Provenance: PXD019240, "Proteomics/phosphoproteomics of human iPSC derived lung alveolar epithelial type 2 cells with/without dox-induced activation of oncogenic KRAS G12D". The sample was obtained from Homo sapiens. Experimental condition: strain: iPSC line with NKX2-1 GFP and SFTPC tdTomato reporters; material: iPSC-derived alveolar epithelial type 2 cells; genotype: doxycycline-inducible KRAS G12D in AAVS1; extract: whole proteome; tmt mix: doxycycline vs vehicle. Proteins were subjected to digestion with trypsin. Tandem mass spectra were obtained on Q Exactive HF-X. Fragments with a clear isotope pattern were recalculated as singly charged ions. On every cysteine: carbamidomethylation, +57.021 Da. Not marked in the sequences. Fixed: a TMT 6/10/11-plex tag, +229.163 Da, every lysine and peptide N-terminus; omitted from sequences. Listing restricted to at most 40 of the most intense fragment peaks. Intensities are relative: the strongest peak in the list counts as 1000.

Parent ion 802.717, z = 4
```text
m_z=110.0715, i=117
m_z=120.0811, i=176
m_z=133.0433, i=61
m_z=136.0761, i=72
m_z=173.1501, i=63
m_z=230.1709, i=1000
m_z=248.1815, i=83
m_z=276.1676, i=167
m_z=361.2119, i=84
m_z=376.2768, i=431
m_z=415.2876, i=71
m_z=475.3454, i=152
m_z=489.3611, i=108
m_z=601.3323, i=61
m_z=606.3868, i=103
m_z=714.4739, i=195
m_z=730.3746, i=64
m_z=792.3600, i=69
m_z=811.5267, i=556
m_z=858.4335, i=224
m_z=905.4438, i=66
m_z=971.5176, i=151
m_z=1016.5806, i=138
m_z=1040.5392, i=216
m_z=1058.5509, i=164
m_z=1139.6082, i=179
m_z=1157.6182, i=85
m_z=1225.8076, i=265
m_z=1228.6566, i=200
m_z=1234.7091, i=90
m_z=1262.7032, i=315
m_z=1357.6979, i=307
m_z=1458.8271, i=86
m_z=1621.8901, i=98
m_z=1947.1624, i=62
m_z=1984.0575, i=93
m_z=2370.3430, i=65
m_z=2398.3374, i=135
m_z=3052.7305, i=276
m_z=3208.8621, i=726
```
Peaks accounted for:
ion	m/z
cleaved tag	230.1709
y5	811.5267
y1	376.2768
b7	1262.7032
y7	1225.8076
y4	714.4739
immonium F	120.0811
y2	489.3611
b10	1621.8901
a7	1234.7091
b9	1458.8271
b1	361.2119
immonium Y	136.0761
b5	792.3600
b6	905.4438
Proposed peptide: MMENGIKPVYVFDGKPPQLK
Est. probability: 99%
Calculated monoisotopic mass: 3206.8371 Da; Bonds covered: 11 of 19; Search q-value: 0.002; Taxon: Homo sapiens; Measured neutral mass: 3206.839 Da